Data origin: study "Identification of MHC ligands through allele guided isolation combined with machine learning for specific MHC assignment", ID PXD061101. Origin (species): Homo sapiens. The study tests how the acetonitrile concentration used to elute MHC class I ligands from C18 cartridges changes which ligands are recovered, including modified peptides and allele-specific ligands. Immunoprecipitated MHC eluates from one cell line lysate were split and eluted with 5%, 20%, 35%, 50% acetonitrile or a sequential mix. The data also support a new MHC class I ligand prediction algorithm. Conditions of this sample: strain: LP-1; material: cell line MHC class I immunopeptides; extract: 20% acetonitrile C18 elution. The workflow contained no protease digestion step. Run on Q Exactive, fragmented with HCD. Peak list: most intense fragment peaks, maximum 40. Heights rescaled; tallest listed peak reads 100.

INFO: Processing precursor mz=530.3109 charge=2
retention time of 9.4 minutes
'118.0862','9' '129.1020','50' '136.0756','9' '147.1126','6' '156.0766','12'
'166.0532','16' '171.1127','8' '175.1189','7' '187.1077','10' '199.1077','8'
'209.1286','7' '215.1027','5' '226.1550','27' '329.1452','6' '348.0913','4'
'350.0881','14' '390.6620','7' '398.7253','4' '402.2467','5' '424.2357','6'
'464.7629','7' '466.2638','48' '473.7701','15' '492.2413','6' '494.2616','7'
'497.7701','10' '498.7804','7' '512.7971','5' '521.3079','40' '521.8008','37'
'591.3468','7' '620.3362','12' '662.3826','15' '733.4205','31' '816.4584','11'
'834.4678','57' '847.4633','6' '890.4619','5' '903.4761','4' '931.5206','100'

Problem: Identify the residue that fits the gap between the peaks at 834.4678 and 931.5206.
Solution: Gap 97.0528: proline (P), residue mass 97.0528.

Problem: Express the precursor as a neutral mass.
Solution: 1058.607 Da = 2 × (m/z − 1.00728).

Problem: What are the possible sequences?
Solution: KPTAATRTTL
Certainty: 99%

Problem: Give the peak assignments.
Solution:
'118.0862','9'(n/a) '129.1020','50'(n/a) '136.0756','9'(n/a) '147.1126','6'(n/a) '156.0766','12'(n/a)
'166.0532','16'(n/a) '171.1127','8'(internal PT-CO) '175.1189','7'(n/a) '187.1077','10'(n/a) '199.1077','8'(internal PT)
'209.1286','7'(b2-NH3) '215.1027','5'(n/a) '226.1550','27'(b2) '329.1452','6'(n/a) '348.0913','4'(n/a)
'350.0881','14'(n/a) '390.6620','7'(n/a) '398.7253','4'(n/a) '402.2467','5'(n/a) '424.2357','6'(n/a)
'464.7629','7'(b9²⁺) '466.2638','48'(y9²⁺) '473.7701','15'(n/a) '492.2413','6'(n/a) '494.2616','7'(n/a)
'497.7701','10'(n/a) '498.7804','7'(n/a) '512.7971','5'(n/a) '521.3079','40'(parent-H2O²⁺) '521.8008','37'(parent-NH3²⁺)
'591.3468','7'(y5) '620.3362','12'(n/a) '662.3826','15'(y6) '733.4205','31'(y7) '816.4584','11'(y8-H2O)
'834.4678','57'(y8) '847.4633','6'(n/a) '890.4619','5'(n/a) '903.4761','4'(n/a) '931.5206','100'(y9)
Looks chimeric with: DVNIKSTER [z=2] - y1 at 175.1189 | b2 at 215.1027 | b3 at 329.1452 | y4 at 492.2413 | y5 at 620.3362 | y7 at 847.4633